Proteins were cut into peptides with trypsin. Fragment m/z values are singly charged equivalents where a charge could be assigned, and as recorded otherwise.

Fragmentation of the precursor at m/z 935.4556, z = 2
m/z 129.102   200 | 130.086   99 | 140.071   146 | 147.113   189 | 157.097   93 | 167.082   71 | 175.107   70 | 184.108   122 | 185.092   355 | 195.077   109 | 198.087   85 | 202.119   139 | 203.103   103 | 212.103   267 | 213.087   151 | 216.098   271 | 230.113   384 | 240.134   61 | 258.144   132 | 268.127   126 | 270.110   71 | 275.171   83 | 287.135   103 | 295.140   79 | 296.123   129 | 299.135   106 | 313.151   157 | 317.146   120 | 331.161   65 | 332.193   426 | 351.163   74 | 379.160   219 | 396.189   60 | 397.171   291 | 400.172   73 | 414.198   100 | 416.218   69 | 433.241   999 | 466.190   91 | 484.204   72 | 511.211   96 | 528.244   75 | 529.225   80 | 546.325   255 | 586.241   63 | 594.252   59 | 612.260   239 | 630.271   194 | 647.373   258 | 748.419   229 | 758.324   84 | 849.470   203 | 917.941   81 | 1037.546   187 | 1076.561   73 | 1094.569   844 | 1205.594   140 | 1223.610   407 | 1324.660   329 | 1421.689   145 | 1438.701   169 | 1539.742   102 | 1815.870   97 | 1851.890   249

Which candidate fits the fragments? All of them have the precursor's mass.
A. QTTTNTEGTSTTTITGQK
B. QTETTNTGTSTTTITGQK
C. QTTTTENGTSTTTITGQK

Result: A, QTTTNTEGTSTTTITGQK.

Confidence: secure, 99%
Annotation: {"y1-H2O": 129.102, "y1-NH3": 130.086, "y1": 147.113, "internal TT-CO": 175.107, "internal TT-H2O": 185.092, "internal TN-H2O": 198.087, "a2": 202.119, "internal TT": 203.103, "b2-H2O": 212.103, "b2-NH3": 213.087, "internal TN": 216.098, "b2": 230.113, "y2-NH3": 258.144, "y2": 275.171, "internal TGQ": 287.135, "internal TTN-H2O": 299.135, "b3-H2O": 313.151, "internal TTN": 317.146, "b3": 331.161, "y3": 332.193, "b4-H2O": 414.198, "y4-NH3": 416.218, "y4": 433.241, "b5-H2O": 528.244, "b5-NH3": 529.225, "y5": 546.325, "b6-NH3": 630.271, "y6": 647.373, "y7": 748.419, "y8": 849.470, "y10": 1037.546, "y11-H2O": 1076.561, "y11": 1094.569, "y12-H2O": 1205.594, "y12": 1223.610, "y13": 1324.660, "y14": 1438.701, "y15": 1539.742}